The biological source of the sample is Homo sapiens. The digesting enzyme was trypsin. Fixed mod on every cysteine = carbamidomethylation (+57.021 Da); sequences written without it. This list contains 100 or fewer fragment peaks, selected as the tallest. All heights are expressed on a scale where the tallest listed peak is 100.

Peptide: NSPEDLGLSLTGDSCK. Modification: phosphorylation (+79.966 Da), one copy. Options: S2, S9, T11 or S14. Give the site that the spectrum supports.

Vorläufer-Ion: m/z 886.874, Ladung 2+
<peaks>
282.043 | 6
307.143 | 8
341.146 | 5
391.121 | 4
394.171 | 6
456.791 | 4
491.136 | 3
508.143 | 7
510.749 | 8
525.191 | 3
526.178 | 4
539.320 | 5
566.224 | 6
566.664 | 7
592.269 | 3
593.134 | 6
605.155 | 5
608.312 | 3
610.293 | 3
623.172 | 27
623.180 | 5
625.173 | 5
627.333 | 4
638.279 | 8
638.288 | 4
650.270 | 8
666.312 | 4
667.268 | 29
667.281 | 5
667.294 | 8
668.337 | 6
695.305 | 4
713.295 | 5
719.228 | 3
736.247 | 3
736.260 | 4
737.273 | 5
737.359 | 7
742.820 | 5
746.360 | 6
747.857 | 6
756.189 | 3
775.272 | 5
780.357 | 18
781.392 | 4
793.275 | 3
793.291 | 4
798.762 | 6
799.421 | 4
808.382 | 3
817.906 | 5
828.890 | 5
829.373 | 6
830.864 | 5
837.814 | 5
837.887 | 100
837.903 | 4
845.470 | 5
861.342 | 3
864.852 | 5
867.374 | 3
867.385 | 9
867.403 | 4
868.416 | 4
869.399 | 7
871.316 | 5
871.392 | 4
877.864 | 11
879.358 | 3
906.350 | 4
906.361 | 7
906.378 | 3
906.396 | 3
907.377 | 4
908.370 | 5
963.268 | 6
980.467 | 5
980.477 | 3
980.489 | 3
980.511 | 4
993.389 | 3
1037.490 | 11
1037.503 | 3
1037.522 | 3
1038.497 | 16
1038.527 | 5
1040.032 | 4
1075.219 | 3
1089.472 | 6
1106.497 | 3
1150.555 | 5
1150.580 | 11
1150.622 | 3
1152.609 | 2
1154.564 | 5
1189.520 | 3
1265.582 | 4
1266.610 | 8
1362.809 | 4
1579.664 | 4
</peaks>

The modification is on S2: NS[Phospho]PEDLGLSLTGDSCK. S2, not S9, is consistent with b5 at 623.172, y10 at 1037.490 and y11 at 1150.580. The observation of b5 at 623.172, y6 at 667.268 and y7 at 780.357 is consistent with S2 and inconsistent with T11. Ion(s) b5 at 623.172, y6 at 667.268 and y7 at 780.357: match for S2, no match for S14.

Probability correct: 99%
Fragment matches: 282.043 -> b2, 307.143 -> y2, 394.171 -> y3, 508.143 -> b4, 525.191 -> b5-H3PO4, 566.224 -> y5, 605.155 -> b5-H2O, 623.172 -> b5, 638.279 -> b6-H3PO4, 667.268 -> y6, 695.305 -> b7-H3PO4, 719.228 -> b6-NH3, 736.260 -> b6, 737.359 -> y14-H2O(2+), 746.360 -> y14(2+), 775.272 -> b7-H2O, 780.357 -> y7, 793.275 -> b7, 808.382 -> b8-H3PO4, 837.887 -> prec-H3PO4(2+), 867.385 -> y8, 877.864 -> prec-H2O(2+), 906.361 -> b8, 980.467 -> y9, 993.389 -> b9, 1037.490 -> y10, 1106.497 -> b10, 1150.580 -> y11, 1189.520 -> b11-H2O, 1265.582 -> y12